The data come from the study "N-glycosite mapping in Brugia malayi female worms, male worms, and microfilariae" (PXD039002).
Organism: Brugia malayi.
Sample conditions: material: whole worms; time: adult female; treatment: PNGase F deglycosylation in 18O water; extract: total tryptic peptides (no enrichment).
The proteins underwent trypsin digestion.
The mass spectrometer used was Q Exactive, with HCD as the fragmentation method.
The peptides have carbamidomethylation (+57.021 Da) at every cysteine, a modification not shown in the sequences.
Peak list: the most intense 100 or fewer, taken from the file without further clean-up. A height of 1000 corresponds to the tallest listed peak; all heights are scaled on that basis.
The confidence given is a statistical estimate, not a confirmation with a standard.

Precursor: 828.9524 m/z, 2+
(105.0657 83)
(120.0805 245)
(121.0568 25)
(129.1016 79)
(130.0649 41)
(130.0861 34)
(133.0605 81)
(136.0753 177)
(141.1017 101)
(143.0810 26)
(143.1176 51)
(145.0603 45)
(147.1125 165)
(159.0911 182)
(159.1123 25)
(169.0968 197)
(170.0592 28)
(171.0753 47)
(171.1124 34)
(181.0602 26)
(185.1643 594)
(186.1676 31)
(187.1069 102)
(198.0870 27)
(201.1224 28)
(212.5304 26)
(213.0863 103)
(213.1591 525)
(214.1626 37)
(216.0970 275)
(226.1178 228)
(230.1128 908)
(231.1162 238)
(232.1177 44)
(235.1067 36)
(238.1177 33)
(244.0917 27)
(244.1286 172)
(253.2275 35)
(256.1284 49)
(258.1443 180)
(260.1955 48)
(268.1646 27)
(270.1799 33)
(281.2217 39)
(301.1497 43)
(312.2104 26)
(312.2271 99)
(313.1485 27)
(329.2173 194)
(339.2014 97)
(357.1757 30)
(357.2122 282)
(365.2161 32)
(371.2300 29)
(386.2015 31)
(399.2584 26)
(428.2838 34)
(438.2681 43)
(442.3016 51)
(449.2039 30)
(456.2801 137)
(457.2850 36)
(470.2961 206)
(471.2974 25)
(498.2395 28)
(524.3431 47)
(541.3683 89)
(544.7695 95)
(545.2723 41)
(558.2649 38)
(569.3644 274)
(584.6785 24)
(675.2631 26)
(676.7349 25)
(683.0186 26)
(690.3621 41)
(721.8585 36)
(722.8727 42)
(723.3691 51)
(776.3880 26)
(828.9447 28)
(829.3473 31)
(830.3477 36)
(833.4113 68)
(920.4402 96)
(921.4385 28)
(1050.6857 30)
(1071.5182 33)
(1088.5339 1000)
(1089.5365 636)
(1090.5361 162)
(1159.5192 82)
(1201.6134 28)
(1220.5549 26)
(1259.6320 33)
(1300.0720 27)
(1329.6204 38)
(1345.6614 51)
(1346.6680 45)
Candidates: {"VIVSGLPASGSWQDLK": "99%"}
PTMs: none
Precursor mass error: +1.2 ppm
Backbone bonds with an ion: 10 of 15
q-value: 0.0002
Protein: Bm9635, isoform a (Bma-rsp-3.1, A0A0K0JZZ0)
Location: 118-133
Taxon: Brugia malayi
Stretches of unproven order: V1-I2, P7-A8, S11-D14
Peaks accounted for: 1088.5339 [y10+], 1089.5365 [y10+ M+1], 185.1643 [a2+], 213.1591 [b2+], 357.2122 [y3-H2O+], 216.0970 [internal ASG], 569.3644 [b6+], 226.1178 [internal VSG-H2O], 169.0968 [internal PA], 159.0911 [Imm-W], 258.1443 [internal SGL], 244.1286 [internal VSG], 147.1125 [y1+], 1090.5361 [y10+ M+2], 456.2801 [b5+], 187.1069 [internal VS], 141.1017 [internal PA-CO], 312.2271 [b3+], 339.2014 [internal GLPA], 920.4402 [y8+], 544.7695 [y10++], 541.3683 [a6+], 129.1016 [y1-H2O+], 833.4113 [y7+], 723.3691 [y14++ M+1], 143.1176 [internal GL-CO], 1345.6614 [y13+], 256.1284 [internal PAS], 260.1955 [y2+], 145.0603 [internal SG], 1346.6680 [y13+ M+1], 438.2681 [b5-H2O+], 722.8727 [y14++], 545.2723 [y10++ M+1], 214.1626 [b2+ M+1], 457.2850 [b5+ M+1], 428.2838 [a5+], 171.1124 [internal GL], 130.0861 [y1-NH3+], 238.1177 [internal PAS-H2O], 186.1676 [a2+ M+1], 357.1757 [internal QDL], 828.9447 [precursor++], 921.4385 [y8+ M+1], 1201.6134 [y11+], 313.1485 [internal PASG], 268.1646 [internal GLP], 198.0870 [internal ASG-H2O], 244.0917 [internal QD], 399.2584 [b4+], 776.3880 [y6+], 159.1123 [internal VS-CO]